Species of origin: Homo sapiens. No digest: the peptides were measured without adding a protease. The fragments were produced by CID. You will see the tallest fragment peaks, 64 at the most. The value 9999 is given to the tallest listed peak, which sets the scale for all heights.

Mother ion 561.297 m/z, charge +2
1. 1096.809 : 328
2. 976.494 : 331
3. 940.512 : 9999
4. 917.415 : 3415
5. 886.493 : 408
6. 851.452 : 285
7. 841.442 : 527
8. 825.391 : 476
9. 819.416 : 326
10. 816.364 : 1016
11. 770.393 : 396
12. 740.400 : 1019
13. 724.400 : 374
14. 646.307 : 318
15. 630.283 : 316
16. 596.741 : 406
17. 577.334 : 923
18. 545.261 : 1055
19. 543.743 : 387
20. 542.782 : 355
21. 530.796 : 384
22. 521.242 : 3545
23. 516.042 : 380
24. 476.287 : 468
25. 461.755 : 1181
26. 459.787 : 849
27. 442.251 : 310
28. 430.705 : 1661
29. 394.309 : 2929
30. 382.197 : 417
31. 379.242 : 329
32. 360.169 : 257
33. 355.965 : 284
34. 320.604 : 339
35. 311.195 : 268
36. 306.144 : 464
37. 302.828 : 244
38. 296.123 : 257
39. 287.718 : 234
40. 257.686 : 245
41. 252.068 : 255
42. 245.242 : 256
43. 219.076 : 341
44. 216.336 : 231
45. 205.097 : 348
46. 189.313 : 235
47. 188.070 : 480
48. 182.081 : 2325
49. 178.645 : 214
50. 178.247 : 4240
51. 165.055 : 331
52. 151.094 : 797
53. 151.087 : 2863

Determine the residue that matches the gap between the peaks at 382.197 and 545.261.
Observed difference: 163.064. Matching residue: tyrosine (Y). Residue mass: 163.063.

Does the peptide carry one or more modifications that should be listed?
None.

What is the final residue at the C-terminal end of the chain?
Tyrosine (Y).

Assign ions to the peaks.
182.08 y1 +Y, 382.20 y3 +TV, 545.26 y4 +Y, 646.31 y5 +T, 476.29 b4, 577.33 b5 +T, 740.40 b6 +Y, 841.44 b7 +T, 940.51 b8 +V, 461.76 b8-H2O++

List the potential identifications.
KTFVTYTVY
Reliability: very high
Close rivals: nothing close